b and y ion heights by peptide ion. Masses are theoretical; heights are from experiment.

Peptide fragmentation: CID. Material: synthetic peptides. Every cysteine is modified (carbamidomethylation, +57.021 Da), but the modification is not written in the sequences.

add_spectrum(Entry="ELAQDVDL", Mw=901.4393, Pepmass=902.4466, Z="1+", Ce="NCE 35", masses=[314.171, 442.230, 461.224, 557.257, 589.283, 656.325, 660.320, 771.352, 773.404], heights=[10, 70, 20, 130, 150, 999, 180, 669, 40], assignment=["b3+", "b4+", "y4+", "b5+", "y5+", "b6+", "y6+", "b7+", "y7+"])

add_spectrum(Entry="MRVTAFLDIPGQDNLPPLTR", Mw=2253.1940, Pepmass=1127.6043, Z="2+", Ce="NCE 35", masses=[583.356, 696.440, 706.370, 810.483, 819.455, 836.430, 925.510, 933.483, 934.482, 984.033, 990.025, 1040.548, 1047.566, 1053.569, 1062.084, 1110.590, 1144.618, 1201.640, 1207.643, 1320.727, 1329.698, 1435.754, 1444.725, 1548.838, 1558.768, 1671.852, 1967.060], heights=[70, 20, 20, 360, 20, 30, 30, 10, 999, 50, 20, 20, 100, 80, 30, 210, 10, 10, 170, 689, 20, 30, 280, 20, 20, 50, 10], assignment=["y5+", "y6+", "b6+", "y7+", "b7+", "b15++", "y8+", "b17++", "b8+", "y18++", "b18++", "b19++", "b9+", "y9+", "y19++", "y10+", "b10+", "b11+", "y11+", "y12+", "b12+", "y13+", "b13+", "y14+", "b14+", "b15+", "y18+"])

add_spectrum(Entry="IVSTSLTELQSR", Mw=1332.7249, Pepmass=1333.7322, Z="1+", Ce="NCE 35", masses=[390.210, 488.271, 503.294, 601.356, 632.336, 733.384, 831.446, 846.468, 933.500, 944.530, 1034.548, 1072.589, 1121.580, 1159.620, 1220.648], heights=[50, 30, 999, 80, 150, 90, 170, 300, 380, 100, 210, 90, 380, 260, 70], assignment=["y3+", "b5+", "y4+", "b6+", "y5+", "y6+", "b8+", "y7+", "y8+", "b9+", "y9+", "b10+", "y10+", "b11+", "y11+"])

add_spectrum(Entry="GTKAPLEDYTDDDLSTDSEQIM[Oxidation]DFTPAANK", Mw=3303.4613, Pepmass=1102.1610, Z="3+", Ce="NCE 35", masses=[332.193, 358.208, 403.230, 455.261, 500.283, 505.734, 538.767, 568.345, 601.330, 626.306, 653.794, 690.827, 697.388, 711.307, 734.343, 748.399, 767.849, 791.856, 811.365, 812.415, 842.380, 861.889, 863.426, 885.896, 919.402, 942.438, 962.918, 975.478, 999.952, 1010.461, 1027.440, 1057.465, 1076.526, 1091.469, 1114.979, 1123.545, 1148.011, 1165.502, 1191.553, 1221.529, 1247.034, 1251.604, 1279.042, 1304.548, 1306.580, 1352.576, 1369.069, 1380.646, 1403.100, 1421.607, 1467.678, 1474.137, 1487.145, 1509.656, 1522.664, 1534.691, 1573.703, 1579.685, 1582.705, 1621.723, 1683.753, 1722.771, 1770.785, 1837.797, 1924.829], heights=[60, 30, 40, 50, 999, 30, 10, 40, 390, 40, 50, 60, 80, 10, 20, 230, 70, 50, 40, 150, 90, 50, 340, 100, 190, 170, 80, 250, 60, 819, 120, 80, 200, 190, 30, 310, 170, 80, 150, 120, 200, 240, 330, 120, 170, 270, 70, 150, 859, 140, 160, 110, 240, 90, 330, 230, 30, 170, 100, 80, 90, 20, 110, 50, 10], assignment=["y3+", "b4+", "y4+", "b5+", "y5+", "y9++", "b10++", "b6+", "y6+", "y11++", "b12++", "y12++", "b7+", "b13++", "y13++", "y7+", "b14++", "y14++", "b15++", "b8+", "y15++", "b16++", "y8+", "y16++", "b17++", "y17++", "b18++", "b9+", "y18++", "y9+", "b19++", "y19++", "b10+", "b20++", "y20++", "y10+", "b21++", "y21++", "b11+", "b22++", "y22++", "y11+", "b23++", "y23++", "b12+", "b24++", "y24++", "y12+", "b25++", "b13+", "y13+", "y26++", "b27++", "y27++", "b28++", "b14+", "y28++", "b29++", "y14+", "b15+", "y15+", "b16+", "y16+", "b17+", "b18+"])

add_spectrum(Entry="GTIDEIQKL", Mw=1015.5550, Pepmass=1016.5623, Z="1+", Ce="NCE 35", masses=[387.187, 388.255, 501.340, 516.230, 629.314, 630.382, 745.409, 757.373, 858.493, 885.468, 959.541], heights=[100, 350, 400, 433, 999, 766, 400, 733, 200, 616, 33], assignment=["b4+", "y3+", "y4+", "b5+", "b6+", "y5+", "y6+", "b7+", "y7+", "b8+", "y8+"])